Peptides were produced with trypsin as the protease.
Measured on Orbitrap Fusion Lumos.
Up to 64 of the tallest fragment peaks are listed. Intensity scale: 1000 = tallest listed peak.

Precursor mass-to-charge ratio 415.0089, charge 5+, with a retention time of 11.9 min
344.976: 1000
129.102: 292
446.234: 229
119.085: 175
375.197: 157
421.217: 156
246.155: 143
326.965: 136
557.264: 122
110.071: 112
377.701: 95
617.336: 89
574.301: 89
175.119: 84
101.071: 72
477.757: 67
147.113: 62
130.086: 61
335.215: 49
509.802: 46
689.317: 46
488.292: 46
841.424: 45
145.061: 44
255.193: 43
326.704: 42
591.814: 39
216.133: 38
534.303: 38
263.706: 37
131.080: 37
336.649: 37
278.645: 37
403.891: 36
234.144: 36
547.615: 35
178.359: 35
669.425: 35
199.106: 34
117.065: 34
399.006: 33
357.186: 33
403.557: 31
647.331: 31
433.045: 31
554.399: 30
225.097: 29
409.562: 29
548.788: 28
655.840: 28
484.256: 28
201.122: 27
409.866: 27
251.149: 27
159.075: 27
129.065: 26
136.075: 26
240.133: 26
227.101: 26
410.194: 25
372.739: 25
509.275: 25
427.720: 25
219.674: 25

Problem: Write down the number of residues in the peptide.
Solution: 19 residues in total.

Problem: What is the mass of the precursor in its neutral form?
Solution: 2070.008 Da = 5 × (m/z − 1.00728).

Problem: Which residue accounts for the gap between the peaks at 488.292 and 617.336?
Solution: Observed difference: 129.044. Matching residue: glutamate (E). Residue mass: 129.043.

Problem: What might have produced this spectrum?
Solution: SGQSADSKQDLLSHEQKGR
Confidence in the match: confident
Next best: n/a

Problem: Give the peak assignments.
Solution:
175.119: y(1)
488.292: y(4)
617.336: y(5)
377.701: y(6)++
841.424: y(7)
421.217: y(7)++
477.757: y(8)++
534.303: y(9)++
591.814: y(10)++
655.840: y(11)++
509.275: y(13)+++
547.615: y(14)+++
145.061: b(2)
647.331: y(11)-NH3++
117.065: a(2)
101.071: Q immonium
110.071: H immonium

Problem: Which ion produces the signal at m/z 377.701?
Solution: Assignment for m/z 377.701: y(6)++, i.e. the last 6 residues (HEQKGR), charge 2+.

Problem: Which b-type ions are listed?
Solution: b2.

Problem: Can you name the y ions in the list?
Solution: y1, y4, y5, y6, y7, y8, y9, y10, y11, y13 and y14.